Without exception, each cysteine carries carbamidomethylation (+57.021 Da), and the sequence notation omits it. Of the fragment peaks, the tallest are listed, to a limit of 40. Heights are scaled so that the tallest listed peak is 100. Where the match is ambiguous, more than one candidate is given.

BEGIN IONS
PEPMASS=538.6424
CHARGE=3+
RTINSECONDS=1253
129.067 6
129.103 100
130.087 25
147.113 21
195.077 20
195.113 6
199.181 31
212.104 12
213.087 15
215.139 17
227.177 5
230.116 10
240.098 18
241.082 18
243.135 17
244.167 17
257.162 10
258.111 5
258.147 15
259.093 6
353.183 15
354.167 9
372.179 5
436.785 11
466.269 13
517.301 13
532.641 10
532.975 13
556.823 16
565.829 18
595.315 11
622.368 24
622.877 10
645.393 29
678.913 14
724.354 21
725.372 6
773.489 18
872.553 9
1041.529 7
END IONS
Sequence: QELLEEVKKELQK (confidence 0.99)
Mods: none
Chemical formula: C71H124N18O24
Calculated mass: 1612.9036 Da
Matched intensity: 85%
Cleavages seen: 8 of 12
Protein match: Vasodilator-stimulated phosphoprotein (VASP, P50552)
Position in protein: 349-361
Species: Homo sapiens
Order not fixed by the main ion series: Q1-E2, E10-Q12
What each peak is:
* 129.103 = y1-H2O+
* 130.087 = y1-NH3+
* 147.113 = y1+
* 199.181 = int(LL-CO)
* 215.139 = int(EL-CO)
* 227.177 = int(LL)
* 230.116 = a2+
* 240.098 = b2-H2O+
* 241.082 = b2-NH3+
* 243.135 = int(EL)
* 257.162 = y2-H2O+
* 258.111 = b2+
* 258.147 = y2-NH3+
* 259.093 = int(EE)
* 353.183 = b3-H2O+
* 354.167 = b3-NH3+
* 372.179 = int(LEE)
* 436.785 = y7++
* 466.269 = b4-H2O+
* 517.301 = y4+
* 532.641 = p-H2O+++
* 532.975 = p-NH3+++
* 556.823 = y9-H2O++
* 565.829 = y9++
* 595.315 = b5-H2O+
* 622.368 = y10++
* 645.393 = y5+
* 678.913 = y11++
* 724.354 = b6-H2O+
* 773.489 = y6+
* 872.553 = y7+

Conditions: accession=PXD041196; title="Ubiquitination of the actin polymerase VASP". Sample source (organism): Homo sapiens. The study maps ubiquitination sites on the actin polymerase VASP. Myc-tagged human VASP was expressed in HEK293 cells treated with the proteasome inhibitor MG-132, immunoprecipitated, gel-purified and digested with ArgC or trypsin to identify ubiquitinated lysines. Digest: trypsin. Instrument used: Q Exactive HF. Fragmentation used: HCD.